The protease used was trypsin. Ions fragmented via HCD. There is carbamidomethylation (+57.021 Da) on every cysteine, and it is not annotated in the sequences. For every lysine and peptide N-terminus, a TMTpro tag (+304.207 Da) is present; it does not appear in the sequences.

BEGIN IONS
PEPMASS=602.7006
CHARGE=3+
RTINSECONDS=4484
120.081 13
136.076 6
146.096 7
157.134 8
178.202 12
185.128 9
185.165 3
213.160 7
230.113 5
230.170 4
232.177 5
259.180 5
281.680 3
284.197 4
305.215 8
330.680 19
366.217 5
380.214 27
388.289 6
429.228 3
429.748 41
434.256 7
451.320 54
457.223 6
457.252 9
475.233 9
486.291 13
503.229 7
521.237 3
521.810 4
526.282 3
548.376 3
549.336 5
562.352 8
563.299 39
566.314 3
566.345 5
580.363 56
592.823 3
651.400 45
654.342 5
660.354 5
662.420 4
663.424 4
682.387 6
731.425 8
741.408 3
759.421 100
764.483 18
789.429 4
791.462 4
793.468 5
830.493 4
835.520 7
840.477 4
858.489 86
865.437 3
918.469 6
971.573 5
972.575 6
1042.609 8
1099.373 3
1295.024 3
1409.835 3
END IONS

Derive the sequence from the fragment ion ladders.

Given a precursor m/z of 602.7006 and a charge of 3+, the neutral mass equals 1805.080 Da.

y series, reading in from the C-terminus, initial value water plus a proton (19.018):
y1 451.320: +432.302 = K(+304.21)
y2 580.363: +129.043 = E
y3 651.400: +71.037 = A
y4 764.483: +113.083 = L/I
y5 835.520: +71.037 = A
Between the last y ion and the whole peptide (MH+): 970.57 = residues left unassigned

We read the b series from the N-terminus, starting from a proton (1.007):
b1 434.256: +433.249 = E with the terminal +304.21
b2 563.299: +129.043 = E
b3 660.354: +97.055 = P
b4 759.421: +99.067 = V
b5 858.489: +99.068 = V
b6 971.573: +113.084 = L/I
b7 1042.609: +71.036 = A

Spectrum assigned to EEPVVLALAEK (calc. 1805.080 Da). The steps do not tell L from I, so the letters chosen there are not shown by the ladders.

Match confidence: 0.99
Fragment assignments: 157.134 -> internal-LA-CO | 185.128 -> internal-LA | 185.165 -> internal-VL-CO | 213.160 -> internal-VL | 281.680 -> y2-H2O++ | 284.197 -> internal-VLA | 305.215 -> whole tag | 434.256 -> b1 | 451.320 -> y1 | 562.352 -> y2-H2O | 563.299 -> b2 | 580.363 -> y2 | 651.400 -> y3 | 660.354 -> b3 | 731.425 -> a4 | 741.408 -> b4-H2O | 759.421 -> b4 | 764.483 -> y4 | 830.493 -> a5 | 835.520 -> y5 | 840.477 -> b5-H2O | 858.489 -> b5 | 971.573 -> b6 | 972.575 -> b6 isotope | 1042.609 -> b7